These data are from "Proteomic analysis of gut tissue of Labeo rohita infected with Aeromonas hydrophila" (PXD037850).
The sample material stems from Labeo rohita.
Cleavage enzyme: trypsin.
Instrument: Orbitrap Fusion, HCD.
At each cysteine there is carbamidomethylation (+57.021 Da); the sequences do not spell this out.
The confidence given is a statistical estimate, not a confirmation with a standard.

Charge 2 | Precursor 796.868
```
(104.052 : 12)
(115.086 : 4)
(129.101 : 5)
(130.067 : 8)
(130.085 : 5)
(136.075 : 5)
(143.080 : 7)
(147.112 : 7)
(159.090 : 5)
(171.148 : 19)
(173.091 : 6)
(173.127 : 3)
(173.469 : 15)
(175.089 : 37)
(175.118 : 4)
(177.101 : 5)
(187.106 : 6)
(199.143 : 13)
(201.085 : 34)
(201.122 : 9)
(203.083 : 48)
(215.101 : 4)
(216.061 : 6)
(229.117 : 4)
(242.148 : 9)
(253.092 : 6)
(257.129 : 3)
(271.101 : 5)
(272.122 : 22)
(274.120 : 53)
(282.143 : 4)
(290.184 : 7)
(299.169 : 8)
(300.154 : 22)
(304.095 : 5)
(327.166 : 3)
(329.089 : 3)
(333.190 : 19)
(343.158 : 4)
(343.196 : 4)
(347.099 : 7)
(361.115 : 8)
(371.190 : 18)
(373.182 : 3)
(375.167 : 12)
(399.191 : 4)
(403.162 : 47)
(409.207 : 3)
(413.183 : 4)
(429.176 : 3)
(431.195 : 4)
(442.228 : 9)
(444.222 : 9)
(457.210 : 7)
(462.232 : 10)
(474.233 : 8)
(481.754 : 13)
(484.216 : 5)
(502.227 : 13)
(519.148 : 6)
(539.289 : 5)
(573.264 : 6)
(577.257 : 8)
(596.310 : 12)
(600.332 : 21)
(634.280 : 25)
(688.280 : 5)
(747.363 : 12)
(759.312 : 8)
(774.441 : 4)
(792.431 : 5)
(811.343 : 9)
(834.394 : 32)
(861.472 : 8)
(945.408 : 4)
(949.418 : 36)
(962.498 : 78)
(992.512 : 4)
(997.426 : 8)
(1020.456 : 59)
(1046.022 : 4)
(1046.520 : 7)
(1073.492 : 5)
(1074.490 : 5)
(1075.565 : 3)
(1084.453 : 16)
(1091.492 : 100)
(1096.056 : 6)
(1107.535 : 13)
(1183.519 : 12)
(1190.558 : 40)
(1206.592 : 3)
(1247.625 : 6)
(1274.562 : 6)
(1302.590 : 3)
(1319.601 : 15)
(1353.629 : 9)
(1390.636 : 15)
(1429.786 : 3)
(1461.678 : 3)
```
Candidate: MAAEVAADSLGDEWK, confident, 99%
Formula: C68H105N17O25S
Calculated mass: 1591.7188 Da
Bond coverage: 14 of 14
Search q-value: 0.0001
Protein: Small ribosomal subunit protein eS6 (ROHU_019264, A0A498NBX9)
Position in protein: 1-15
Species: Labeo rohita
Ion assignments: {"imm. M": 104.052, "internal AA-CO": 115.086, "y1-H2O+": 129.101, "y1-NH3+": 130.085, "internal AA": 143.080, "y1+": 147.112, "imm. W": 159.090, "internal AE-CO": 173.091, "internal SL-CO": 173.127, "a2+": 175.089, "internal AE": 201.085, "internal SL": 201.122, "b2+": 203.083, "internal EV": 229.117, "internal VAA": 242.148, "internal AAE": 272.122, "b3+": 274.120, "internal AEV-H2O": 282.143, "internal AEV": 300.154, "y2+": 333.190, "internal AAEV": 371.190, "a4+": 375.167, "b4+": 403.162, "y3-H2O+": 444.222, "y3+": 462.232, "a5+": 474.233, "b5-H2O+": 484.216, "b5+": 502.227, "b6+": 573.264, "y4+": 577.257, "y5+": 634.280, "y6+": 747.363, "y7+": 834.394, "y8+": 949.418, "y9+": 1020.456, "y10+": 1091.492, "y11+": 1190.558, "y12+": 1319.601, "y13+": 1390.636, "y14+": 1461.678}